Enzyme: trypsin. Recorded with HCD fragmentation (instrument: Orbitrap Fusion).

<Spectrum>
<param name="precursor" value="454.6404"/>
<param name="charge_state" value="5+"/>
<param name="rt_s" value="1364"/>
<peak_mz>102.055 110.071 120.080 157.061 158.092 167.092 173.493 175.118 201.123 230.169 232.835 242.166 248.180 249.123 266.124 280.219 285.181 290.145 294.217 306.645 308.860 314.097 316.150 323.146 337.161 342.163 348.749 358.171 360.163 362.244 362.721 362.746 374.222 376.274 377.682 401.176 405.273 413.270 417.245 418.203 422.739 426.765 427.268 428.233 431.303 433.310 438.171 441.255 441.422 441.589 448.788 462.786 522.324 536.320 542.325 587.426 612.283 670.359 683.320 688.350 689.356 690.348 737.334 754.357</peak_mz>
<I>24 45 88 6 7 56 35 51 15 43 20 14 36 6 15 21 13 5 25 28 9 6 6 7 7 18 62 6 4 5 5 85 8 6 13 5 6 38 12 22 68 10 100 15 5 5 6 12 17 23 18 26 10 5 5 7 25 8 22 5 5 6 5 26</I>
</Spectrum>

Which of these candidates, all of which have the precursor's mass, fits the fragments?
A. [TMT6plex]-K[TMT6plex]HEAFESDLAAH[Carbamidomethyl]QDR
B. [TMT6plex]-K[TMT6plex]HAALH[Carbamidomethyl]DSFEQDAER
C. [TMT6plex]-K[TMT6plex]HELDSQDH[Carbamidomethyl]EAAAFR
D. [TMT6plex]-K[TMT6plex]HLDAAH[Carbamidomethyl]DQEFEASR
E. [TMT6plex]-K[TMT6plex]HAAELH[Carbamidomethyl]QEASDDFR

Answer: A ([TMT6plex]-K[TMT6plex]HEAFESDLAAH[Carbamidomethyl]QDR). Matching b and y ions: 18 for A, 5 for B, 7 for C, 5 for D and 5 for E.

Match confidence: fairly high
Peak labels: imm(E) (102.055); imm(H) (110.071); imm(F) (120.080); y1-NH3 (158.092); y1 (175.118); cleaved tag (230.169); b2³⁺ (242.166); int(AH[Carbamidomethyl]) (266.124); b3³⁺ (285.181); y2 (290.145); b1²⁺ (294.217); y4²⁺ (306.645); b4³⁺ (308.860); int(SDL) (316.150); int(H[Carbamidomethyl]Q) (323.146); int(AAH[Carbamidomethyl]) (337.161); y5²⁺ (342.163); b2²⁺ (362.746); y6²⁺ (377.682); y3-NH3 (401.176); y3 (418.203); b3²⁺ (427.268); int(H[Carbamidomethyl]QD) (438.171); b4²⁺ (462.786); b5²⁺ (536.320); b1 (587.426); y4 (612.283); y5 (683.320); y6-NH3 (737.334); y6 (754.357)